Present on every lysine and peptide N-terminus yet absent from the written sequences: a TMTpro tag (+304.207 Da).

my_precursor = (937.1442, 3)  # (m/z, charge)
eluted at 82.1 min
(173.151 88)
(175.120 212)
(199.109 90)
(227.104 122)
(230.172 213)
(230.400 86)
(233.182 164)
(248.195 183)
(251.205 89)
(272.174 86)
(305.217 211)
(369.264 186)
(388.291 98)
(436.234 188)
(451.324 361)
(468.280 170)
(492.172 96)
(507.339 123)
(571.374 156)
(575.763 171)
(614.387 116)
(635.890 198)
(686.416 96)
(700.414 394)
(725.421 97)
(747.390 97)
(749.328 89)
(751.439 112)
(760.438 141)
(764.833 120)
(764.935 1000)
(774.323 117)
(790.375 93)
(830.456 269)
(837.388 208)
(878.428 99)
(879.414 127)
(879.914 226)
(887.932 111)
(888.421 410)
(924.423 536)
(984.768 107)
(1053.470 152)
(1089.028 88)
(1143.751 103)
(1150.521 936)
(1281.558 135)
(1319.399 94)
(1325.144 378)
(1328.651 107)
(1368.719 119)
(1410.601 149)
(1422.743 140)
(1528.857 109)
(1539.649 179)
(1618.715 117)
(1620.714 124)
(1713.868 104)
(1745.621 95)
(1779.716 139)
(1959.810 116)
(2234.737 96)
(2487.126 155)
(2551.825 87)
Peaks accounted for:
ion	m/z
y1	175.12
y3	436.23
y8	837.39
y9	924.42
y10	1053.47
y11	1150.52
y11^2+	575.76
y12	1281.56
y13	1410.60
y14	1539.65
y17	1959.81
b1^2+	369.26
b3^2+	507.34
b4^2+	571.37
b5^2+	635.89
b6^2+	700.41
b7	1528.86
b7^2+	764.94
b8^2+	830.46
y16-NH3	1779.72
internal PE-CO	199.11
internal PE	227.10
tag ion	305.22
Likeliest peptide: KIYQEEEMPESGAGSEFNR
Conf.: 0.99
Mods: only the fixed ones; Formula: C109[13C]14H191N27[15N]4O41S; Calculated monoisotopic mass: 2808.3886 Da; Share of listed intensity explained: 52%; Bond coverage: 13 of 18; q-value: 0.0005; Protein: General transcription factor IIF subunit 1 (Gtf2f1, Q3THK3); Measured neutral mass: 2808.411 Da; Order taken from the database: G12-E16, F17-N18

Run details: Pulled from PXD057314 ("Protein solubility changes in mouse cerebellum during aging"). The biological material was derived from Mus musculus. Recorded for this sample: run type: fraction series; material: cerebellum; fraction: 64. Cleaved with trypsin. The fragmentation method was HCD, and the measurements were made on Orbitrap Exploris 480.